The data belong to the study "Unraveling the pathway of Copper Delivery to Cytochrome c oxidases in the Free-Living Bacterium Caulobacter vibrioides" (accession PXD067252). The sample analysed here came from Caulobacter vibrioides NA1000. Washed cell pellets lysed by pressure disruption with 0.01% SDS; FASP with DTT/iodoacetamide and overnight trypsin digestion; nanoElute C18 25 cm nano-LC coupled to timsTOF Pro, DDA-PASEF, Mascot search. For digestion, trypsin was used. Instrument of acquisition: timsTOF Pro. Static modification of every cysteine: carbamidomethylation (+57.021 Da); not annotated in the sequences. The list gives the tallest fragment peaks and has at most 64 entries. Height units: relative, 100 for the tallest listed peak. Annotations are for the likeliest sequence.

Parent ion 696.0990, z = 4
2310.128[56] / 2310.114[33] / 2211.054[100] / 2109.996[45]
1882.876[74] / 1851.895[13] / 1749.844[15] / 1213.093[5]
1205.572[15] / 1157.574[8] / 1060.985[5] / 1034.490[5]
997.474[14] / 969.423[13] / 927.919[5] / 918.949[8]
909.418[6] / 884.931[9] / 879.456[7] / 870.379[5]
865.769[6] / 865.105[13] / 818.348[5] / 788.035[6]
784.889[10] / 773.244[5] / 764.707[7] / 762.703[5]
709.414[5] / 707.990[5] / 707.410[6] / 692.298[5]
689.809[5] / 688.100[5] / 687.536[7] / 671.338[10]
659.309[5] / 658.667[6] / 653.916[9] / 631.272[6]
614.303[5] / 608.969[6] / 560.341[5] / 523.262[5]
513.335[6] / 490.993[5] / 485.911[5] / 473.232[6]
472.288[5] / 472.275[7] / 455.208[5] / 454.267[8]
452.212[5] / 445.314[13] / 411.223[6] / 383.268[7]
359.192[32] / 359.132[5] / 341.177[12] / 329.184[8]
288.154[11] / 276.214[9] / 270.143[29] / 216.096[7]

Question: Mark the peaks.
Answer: 216.10 = int TN, 270.14 = b3-18, 288.15 = b3, 329.18 = int TNI, 341.18 = b4-18, 359.13 = int WGD, 359.19 = b4, 383.27 = int VAIV, 445.31 = y4, 454.27 = b5-18, 472.28 = b5, 523.26 = y13^3, 560.34 = y5, 659.31 = y11^2, 707.41 = y6, 865.11 = y23^3, 879.46 = y8, 1749.84 = y15-18, 1882.88 = y16, 2110.00 = y18, 2211.05 = y19, 2310.11 = y20

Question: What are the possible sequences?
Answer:
  STVAIVTNIDAEHLDHWGDFDAVKK 0.99

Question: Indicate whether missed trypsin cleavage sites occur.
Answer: 1 altogether: after K24.